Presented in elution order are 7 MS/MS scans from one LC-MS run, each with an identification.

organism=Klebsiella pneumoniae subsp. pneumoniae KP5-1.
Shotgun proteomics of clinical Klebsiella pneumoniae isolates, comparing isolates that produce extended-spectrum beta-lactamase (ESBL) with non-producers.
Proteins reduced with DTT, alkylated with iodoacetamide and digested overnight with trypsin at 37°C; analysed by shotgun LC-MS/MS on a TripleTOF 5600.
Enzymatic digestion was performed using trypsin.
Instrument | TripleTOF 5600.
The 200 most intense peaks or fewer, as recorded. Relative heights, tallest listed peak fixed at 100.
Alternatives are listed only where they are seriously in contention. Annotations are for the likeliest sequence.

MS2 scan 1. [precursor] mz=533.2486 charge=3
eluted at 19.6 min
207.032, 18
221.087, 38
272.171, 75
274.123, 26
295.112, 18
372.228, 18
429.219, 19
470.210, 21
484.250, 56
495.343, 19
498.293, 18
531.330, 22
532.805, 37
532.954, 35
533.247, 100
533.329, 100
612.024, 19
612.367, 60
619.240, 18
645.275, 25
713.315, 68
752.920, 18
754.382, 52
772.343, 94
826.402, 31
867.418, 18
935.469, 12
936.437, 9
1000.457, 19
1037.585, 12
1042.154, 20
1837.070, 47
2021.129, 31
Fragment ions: y2 (272.171), y4 (484.250), y6 (713.315), y7 (826.402), b7 (772.343), b9 (1000.457), b8-H2O (867.418), precursor^3 (533.247)
Possible sequences:
  QAQTDEVLDNPDPR, probability 90%
PTMs: none | Calculated mass: 1596.7380 Da | Explained intensity: 39% | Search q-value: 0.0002 | Organism: Klebsiella pneumoniae | Measured neutral mass: 1596.724 Da

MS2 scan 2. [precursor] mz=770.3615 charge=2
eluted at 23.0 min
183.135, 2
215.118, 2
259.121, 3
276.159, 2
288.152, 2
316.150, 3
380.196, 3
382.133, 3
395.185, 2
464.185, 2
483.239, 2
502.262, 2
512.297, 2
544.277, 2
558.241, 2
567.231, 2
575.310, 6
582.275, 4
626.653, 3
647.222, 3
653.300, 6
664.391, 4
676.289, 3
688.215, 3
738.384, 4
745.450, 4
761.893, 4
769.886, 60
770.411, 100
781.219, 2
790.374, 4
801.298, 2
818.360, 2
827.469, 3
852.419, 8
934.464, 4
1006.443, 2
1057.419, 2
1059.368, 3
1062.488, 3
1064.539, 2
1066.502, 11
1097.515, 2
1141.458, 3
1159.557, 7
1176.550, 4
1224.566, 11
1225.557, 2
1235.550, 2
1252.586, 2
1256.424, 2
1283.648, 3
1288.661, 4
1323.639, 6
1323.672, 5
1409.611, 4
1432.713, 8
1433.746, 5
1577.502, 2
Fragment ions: y2 (276.159), y5 (575.310), y6 (738.384), y7 (852.419), y9 (1066.502), y11 (1224.566), y12 (1323.639), b3 (316.150), y8-NH3 (934.464), y12-H2O^2 (653.300), a3 (288.152), y11+i (1225.557)
Possible sequences:
  SEVGTDVNYGEITR, probability 99%
PTMs: none | Calculated mass: 1538.7213 Da | Explained intensity: 18% | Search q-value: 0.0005 | Measured neutral mass: 1538.708 Da

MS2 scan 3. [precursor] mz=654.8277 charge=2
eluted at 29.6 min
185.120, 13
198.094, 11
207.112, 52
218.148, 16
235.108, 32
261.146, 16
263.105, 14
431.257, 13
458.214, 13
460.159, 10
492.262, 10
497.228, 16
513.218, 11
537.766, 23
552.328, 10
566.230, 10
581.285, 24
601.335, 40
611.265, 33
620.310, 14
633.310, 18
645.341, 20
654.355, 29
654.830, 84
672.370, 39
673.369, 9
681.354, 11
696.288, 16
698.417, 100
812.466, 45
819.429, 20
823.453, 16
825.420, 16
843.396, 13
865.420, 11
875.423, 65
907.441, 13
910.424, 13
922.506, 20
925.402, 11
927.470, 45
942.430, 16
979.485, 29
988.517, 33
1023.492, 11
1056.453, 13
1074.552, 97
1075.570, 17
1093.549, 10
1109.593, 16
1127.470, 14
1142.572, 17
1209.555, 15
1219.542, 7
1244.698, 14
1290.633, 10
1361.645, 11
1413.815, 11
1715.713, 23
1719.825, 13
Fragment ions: y2 (218.148), y7 (698.417), y8 (812.466), y9 (927.470), y10 (1074.552), y10^2 (537.766), b2 (235.108), b5 (611.265), y9-NH3 (910.424), a2 (207.112), precursor^2 (654.830), y10+i (1075.570)
Possible sequences:
  SFFDNPQAALAK, probability 90%
PTMs: none | Calculated mass: 1307.6510 Da | Explained intensity: 41% | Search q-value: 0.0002 | Organism: Klebsiella pneumoniae | Measured neutral mass: 1307.641 Da

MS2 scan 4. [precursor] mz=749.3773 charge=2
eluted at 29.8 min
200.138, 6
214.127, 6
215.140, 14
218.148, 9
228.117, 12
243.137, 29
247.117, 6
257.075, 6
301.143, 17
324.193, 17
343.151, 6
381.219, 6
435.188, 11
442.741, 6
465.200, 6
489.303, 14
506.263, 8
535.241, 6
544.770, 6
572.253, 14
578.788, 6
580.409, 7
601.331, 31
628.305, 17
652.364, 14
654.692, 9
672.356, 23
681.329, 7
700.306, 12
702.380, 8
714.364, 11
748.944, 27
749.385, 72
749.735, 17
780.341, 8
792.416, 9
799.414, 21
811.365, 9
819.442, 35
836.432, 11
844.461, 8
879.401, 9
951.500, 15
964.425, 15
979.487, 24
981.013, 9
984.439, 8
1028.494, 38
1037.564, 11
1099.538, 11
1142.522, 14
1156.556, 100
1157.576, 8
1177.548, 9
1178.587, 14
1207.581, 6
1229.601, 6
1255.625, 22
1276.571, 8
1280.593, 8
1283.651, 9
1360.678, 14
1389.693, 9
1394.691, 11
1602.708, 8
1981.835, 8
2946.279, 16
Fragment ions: y2 (218.148), y5 (489.303), y6 (652.364), y7 (799.414), y9 (1028.494), y10 (1099.538), y11 (1156.556), y11^2 (578.788), y12 (1255.625), y12^2 (628.305), b2 (243.137), b12 (1280.593), y2-H2O (200.138), b3-H2O (324.193), b4-H2O (381.219), b7-H2O (681.329), a2 (215.140), precursor^2 (749.385), y11+i (1157.576)
Possible sequences:
  ELVGADNFYTGIAK, probability 99%
PTMs: none | Calculated mass: 1496.7511 Da | Explained intensity: 43% | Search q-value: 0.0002 | Measured neutral mass: 1496.740 Da

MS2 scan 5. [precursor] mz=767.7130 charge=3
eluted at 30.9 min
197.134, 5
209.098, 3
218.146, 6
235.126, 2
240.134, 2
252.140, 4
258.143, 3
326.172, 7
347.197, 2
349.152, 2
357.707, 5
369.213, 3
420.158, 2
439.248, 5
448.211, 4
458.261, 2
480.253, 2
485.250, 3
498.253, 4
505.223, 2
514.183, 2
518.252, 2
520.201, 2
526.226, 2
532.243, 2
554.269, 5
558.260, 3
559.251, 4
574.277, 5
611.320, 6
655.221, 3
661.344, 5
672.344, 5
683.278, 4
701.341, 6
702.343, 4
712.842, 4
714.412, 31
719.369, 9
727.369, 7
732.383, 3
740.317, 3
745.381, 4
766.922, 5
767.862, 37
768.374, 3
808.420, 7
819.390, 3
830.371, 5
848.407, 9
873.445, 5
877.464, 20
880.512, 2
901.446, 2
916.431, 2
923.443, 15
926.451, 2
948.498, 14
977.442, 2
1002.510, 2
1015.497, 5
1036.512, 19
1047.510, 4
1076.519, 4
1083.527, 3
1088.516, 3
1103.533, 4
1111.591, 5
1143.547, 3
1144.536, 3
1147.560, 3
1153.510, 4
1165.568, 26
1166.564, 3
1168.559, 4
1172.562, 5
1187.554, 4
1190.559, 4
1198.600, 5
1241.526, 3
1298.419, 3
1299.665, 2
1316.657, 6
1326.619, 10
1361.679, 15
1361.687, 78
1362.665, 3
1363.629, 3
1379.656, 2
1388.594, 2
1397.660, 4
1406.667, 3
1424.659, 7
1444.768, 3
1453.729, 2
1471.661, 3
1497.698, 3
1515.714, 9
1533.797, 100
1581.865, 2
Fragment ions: y6 (714.412), y6^2 (357.707), y7 (877.464), y7^2 (439.248), y8 (948.498), y9 (1111.591), y10 (1198.600), y11 (1299.665), y13 (1453.729), y13^2 (727.369), b3 (349.152), b4 (448.211), b7 (719.369), b8 (848.407), b10 (1002.510), b11 (1103.533), b12 (1190.559), b14 (1424.659), b5-NH3 (532.243), b7-H2O (701.341), b8-H2O (830.371), b12-H2O (1172.562), b14-H2O (1406.667), internal VTG-H2O (240.134), internal VTG (258.143), b7-H2O+i (702.343)
Possible sequences:
  QGYVTGIEPGTSYAYPVTIER, probability 99%
PTMs: none | Calculated mass: 2300.1325 Da | Explained intensity: 24% | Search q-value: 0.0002 | Measured neutral mass: 2300.117 Da

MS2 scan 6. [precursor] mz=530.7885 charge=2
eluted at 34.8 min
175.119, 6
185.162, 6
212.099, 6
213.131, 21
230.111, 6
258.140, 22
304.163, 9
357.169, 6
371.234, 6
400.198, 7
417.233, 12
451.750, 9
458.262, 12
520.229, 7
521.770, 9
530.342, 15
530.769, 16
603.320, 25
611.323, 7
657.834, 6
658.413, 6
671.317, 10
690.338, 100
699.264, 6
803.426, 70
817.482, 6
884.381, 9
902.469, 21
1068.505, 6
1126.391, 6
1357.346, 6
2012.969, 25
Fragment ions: y1 (175.119), y2 (304.163), y3 (417.233), y4 (603.320), y5 (690.338), y6 (803.426), y7 (902.469), y7^2 (451.750), b3 (258.140), b4 (371.234), b5 (458.262), precursor-H2O^2 (521.770)
Possible sequences:
  SAVLSWLER, probability 99%
PTMs: none | Calculated mass: 1059.5713 Da | Explained intensity: 62% | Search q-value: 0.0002 | Organism: Klebsiella pneumoniae | Measured neutral mass: 1059.562 Da

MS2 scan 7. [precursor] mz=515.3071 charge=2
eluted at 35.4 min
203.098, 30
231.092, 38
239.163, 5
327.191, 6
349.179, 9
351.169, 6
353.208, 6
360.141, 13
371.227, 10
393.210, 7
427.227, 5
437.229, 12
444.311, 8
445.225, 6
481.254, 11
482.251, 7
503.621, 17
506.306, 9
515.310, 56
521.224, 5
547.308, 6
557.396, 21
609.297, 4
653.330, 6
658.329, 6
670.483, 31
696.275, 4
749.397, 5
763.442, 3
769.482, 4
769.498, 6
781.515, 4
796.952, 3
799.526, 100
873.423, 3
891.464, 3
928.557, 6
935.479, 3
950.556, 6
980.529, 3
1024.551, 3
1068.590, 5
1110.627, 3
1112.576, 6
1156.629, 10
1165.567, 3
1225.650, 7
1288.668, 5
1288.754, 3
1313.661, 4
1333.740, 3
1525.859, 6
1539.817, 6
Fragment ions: y4 (444.311), y5 (557.396), y6 (670.483), y7 (799.526), y8 (928.557), b2 (231.092), b3 (360.141), y7-H2O (781.515), a2 (203.098), precursor-H2O^2 (506.306), precursor^2 (515.310)
Possible sequences:
  TEEILALLK, probability 99%
PTMs: none | Calculated mass: 1028.6118 Da | Explained intensity: 57% | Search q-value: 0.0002 | Measured neutral mass: 1028.600 Da